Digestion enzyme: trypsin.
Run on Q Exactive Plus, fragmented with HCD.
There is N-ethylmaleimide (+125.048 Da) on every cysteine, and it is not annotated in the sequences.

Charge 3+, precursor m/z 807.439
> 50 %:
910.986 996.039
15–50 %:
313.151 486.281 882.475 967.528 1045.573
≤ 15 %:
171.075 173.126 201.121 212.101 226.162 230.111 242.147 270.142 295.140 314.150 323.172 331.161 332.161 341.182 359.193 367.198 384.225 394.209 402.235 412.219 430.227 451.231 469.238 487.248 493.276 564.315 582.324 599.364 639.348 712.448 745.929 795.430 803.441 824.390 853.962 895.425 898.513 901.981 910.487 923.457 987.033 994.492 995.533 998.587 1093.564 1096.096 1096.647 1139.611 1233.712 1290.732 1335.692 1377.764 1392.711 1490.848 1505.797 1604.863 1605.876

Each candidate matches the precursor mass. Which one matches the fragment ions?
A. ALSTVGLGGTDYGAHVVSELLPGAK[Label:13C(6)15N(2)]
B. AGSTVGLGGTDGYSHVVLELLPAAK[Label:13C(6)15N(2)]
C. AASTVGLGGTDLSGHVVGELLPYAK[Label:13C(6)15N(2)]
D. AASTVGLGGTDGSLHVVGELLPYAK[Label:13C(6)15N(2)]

Option C: AASTVGLGGTDLSGHVVGELLPYAK[Label:13C(6)15N(2)].

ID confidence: 0.99
Ions assigned: 212.101 b3-18, 226.162 y2, 230.111 b3, 313.151 b4-18, 331.161 b4, 332.161 int(PYA), 359.193 int(ASTV), 402.235 a5, 412.219 b5-18, 430.227 b5, 469.238 b6-18, 486.281 y4, 487.248 b6, 582.324 b7-18, 599.364 y5, 639.348 b8-18, 712.448 y6, 745.929 y14^2, 803.441 y15^2, 853.962 y16^2, 882.475 y17^2, 898.513 y8, 901.981 y18-18^2, 910.986 y18^2, 967.528 y19^2, 987.033 y20-18^2, 996.039 y20^2, 1045.573 y21^2, 1096.096 y22^2, 1096.647 y10, 1139.611 y23^2, 1233.712 y11, 1290.732 y12, 1377.764 y13, 1490.848 y14, 1605.876 y15